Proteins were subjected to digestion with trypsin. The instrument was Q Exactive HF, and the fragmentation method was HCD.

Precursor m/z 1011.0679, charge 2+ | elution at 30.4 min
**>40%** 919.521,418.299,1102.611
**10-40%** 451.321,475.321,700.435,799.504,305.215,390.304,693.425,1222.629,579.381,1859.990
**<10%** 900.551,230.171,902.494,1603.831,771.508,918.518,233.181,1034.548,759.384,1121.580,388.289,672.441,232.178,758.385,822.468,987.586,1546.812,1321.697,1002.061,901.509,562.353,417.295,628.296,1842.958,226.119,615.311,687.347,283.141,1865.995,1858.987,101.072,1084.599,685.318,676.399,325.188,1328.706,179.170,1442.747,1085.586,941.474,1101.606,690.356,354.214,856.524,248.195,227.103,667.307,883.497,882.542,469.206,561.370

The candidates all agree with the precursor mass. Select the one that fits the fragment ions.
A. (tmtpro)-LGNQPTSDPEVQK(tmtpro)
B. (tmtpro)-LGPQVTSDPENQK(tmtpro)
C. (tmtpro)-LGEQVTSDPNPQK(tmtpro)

(tmtpro)-LGPQVTSDPENQK(tmtpro) (B).

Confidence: very high
Ions assigned:
mz,ion
919.521,y5
418.299,b1
1102.611,b8
451.321,y1
475.321,b2
700.435,b4
799.504,b5
305.215,tag ion
390.304,a1
693.425,y3
1222.629,y8
579.381,y2
900.551,b6
902.494,y5-17
1603.831,y12
771.508,a5
1034.548,y6
1121.580,y7
672.441,a4
822.468,y4
987.586,b7
1546.812,y11
1321.697,y9
1002.061,prec-18(2+)
901.509,y5-18
562.353,y2-17
628.296,int PQVTSD
226.119,int PQ
283.141,int GPQ
101.072,Q immonium
1084.599,b8-18
676.399,y3-17
325.188,int PQV
1328.706,b10
1442.747,b11
1085.586,b8-17
227.103,int PE
882.542,b6-18
469.206,int PENQ
561.370,y2-18